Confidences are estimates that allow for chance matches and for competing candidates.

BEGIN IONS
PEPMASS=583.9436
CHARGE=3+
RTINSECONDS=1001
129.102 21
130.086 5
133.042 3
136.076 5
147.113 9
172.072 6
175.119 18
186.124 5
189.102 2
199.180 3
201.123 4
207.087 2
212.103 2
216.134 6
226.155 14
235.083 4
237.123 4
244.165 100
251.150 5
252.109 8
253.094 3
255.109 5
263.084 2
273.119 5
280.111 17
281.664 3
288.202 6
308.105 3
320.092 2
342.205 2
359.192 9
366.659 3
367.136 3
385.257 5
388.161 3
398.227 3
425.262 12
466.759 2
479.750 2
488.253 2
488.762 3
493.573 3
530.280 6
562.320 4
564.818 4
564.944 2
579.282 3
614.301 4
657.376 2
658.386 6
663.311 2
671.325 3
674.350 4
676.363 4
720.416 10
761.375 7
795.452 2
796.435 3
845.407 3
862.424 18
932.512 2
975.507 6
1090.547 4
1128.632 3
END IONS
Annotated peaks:
  175.119 y1+ +R
  288.202 y2+ +L
  425.262 y3+ +H
  562.320 y4+ +H
  281.664 y4++
  676.363 y5+ +N
  862.424 y7+ +GE
  975.507 y8+ +L
  488.253 y8++
  1090.547 y9+ +D
  614.301 y10++ +H
  671.325 y11++ +N
  493.573 y12+++ +H
  388.161 b6++
  845.407 y7-NH3+
  479.750 y8-NH3++
  367.136 int. NHD
Ranked matches:
1) [Carbamyl]-DLHNHDLGENHHLR: 0.99
Modified residues: carbamylation on the N-terminus
Calculated monoisotopic mass: 1748.8091 Da
Error: -0.1 ppm
Bonds covered: 11 of 13
Precursor neutral mass: 1748.809 Da

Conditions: Sample organism: Homo sapiens. Recorded for this sample: material: lung tissue; clinical group: lung squamous cell carcinoma tumor; method: label-free LC-MS/MS, Q Exactive, basic reversed-phase fractionation; fraction: bRPLC fraction 03. The technique used to fragment the peptides was HCD.